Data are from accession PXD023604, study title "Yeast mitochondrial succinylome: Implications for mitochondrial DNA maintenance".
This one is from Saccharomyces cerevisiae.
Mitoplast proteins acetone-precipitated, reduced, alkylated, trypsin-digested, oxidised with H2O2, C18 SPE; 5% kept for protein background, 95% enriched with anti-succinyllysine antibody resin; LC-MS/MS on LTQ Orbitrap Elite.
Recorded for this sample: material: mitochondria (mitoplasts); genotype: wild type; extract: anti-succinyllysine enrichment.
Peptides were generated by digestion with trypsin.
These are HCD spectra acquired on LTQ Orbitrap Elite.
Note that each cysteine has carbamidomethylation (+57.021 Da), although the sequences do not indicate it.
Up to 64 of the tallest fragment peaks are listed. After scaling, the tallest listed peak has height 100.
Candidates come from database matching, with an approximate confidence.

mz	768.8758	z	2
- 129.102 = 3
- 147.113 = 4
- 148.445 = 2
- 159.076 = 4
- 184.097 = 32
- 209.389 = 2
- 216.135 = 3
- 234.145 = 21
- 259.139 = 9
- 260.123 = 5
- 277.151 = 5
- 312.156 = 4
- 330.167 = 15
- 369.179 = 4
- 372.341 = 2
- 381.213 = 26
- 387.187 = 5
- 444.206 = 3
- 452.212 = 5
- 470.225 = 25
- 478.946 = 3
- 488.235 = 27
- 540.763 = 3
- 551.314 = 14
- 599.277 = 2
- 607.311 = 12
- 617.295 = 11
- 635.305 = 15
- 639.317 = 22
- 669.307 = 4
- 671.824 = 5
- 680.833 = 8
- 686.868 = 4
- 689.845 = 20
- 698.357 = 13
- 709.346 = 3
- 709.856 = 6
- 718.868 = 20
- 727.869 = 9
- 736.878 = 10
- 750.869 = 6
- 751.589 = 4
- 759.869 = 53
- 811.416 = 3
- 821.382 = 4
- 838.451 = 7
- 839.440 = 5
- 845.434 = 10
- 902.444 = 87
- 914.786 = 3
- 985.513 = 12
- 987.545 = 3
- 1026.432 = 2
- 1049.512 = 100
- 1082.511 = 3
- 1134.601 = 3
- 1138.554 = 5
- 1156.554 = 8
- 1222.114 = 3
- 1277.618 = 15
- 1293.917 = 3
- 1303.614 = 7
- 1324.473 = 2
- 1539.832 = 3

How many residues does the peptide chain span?
The peptide has 13 residues.

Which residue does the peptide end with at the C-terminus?
Residue: lysine (K).

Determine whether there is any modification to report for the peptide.
Yes. Reportable: succinylation on K4 and oxidation on M8.

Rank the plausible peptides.
TGTK[Succinyl]FGFM[Oxidation]GLFSK - firm

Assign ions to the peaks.
147.113 y1 | 234.145 y2 | 381.213 y3 | 551.314 y5 | 698.357 y6 | 845.434 y7 | 902.444 y8 | 1049.512 y9 | 1277.618 y10 | 639.317 y10 2+ | 689.845 y11 2+ | 159.076 b2 | 260.123 b3 | 488.235 b4 | 635.305 b5 | 1156.554 b10 | 1303.614 b11 | 129.102 y1-H2O | 216.135 y2-H2O | 838.451 y8-CH4SO | 985.513 y9-CH4SO | 680.833 y11-H2O 2+ | 709.346 y12-H2O 2+ | 470.225 b4-H2O | 617.295 b5-H2O | 821.382 b7-H2O | 1026.432 b9-NH3 | 607.311 a5 | 736.878 prec-CH4SO 2+ | 759.869 prec-H2O 2+ | 312.156 internal-TK[Succinyl]-H2O | 330.167 internal-TK[Succinyl] | 369.179 internal-GTK[Succinyl]-H2O | 387.187 internal-GTK[Succinyl]

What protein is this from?
Dihydrolipoyllysine-residue succinyltransferase component of 2-oxoglutarate dehydrogenase complex, mitochondrial (KGD2, P19262), residues 287 to 299.